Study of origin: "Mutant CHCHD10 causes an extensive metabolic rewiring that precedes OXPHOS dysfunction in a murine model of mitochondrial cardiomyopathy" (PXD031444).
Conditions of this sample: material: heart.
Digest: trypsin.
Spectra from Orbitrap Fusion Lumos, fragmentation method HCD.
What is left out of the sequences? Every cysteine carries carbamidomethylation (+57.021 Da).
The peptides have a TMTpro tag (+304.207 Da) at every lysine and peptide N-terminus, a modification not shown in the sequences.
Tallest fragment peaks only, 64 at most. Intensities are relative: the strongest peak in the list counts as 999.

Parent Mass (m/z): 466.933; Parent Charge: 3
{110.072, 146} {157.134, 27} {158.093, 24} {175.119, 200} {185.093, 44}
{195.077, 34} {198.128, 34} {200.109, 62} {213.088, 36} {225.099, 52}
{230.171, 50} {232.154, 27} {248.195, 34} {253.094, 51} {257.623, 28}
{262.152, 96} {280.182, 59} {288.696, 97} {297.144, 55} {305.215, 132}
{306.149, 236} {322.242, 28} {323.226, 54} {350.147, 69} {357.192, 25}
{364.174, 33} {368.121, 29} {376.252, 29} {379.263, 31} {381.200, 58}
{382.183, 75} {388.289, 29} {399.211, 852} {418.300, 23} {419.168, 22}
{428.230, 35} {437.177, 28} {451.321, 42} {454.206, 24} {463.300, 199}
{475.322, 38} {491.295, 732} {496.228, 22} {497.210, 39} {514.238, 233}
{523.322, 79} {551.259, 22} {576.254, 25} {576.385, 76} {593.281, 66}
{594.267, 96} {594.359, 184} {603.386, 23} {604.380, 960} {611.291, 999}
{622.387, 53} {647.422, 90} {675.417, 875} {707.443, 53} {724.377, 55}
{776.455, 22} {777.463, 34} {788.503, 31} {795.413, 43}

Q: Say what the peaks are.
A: [(110.07, "Imm-H"), (158.09, "y1-NH3"), (175.12, "y1"), (185.09, "int. PD-CO"), (200.11, "y3²⁺"), (213.09, "int. PD"), (225.10, "int. HS"), (253.09, "int. DH"), (257.62, "y4²⁺"), (262.15, "y2"), (297.14, "y5-H2O²⁺"), (305.22, "intact tag"), (306.15, "y5²⁺"), (350.15, "int. PDH"), (381.20, "y3-H2O"), (382.18, "y3-NH3"), (399.21, "y3"), (437.18, "int. PDHS"), (463.30, "a1"), (491.30, "b1"), (496.23, "y4-H2O"), (497.21, "y4-NH3"), (514.24, "y4"), (576.39, "a2"), (593.28, "y5-H2O"), (594.27, "y5-NH3"), (604.38, "b2"), (611.29, "y5"), (647.42, "a3"), (675.42, "b3"), (724.38, "y6"), (788.50, "b4"), (795.41, "y7")]

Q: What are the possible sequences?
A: WLAIPDHSR - confident

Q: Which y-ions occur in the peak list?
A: y1, y2, y3, y4, y5, y6 and y7.

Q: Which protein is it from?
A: Enoyl-CoA delta isomerase 1, mitochondrial (Eci1, P42125), residues 230 to 238.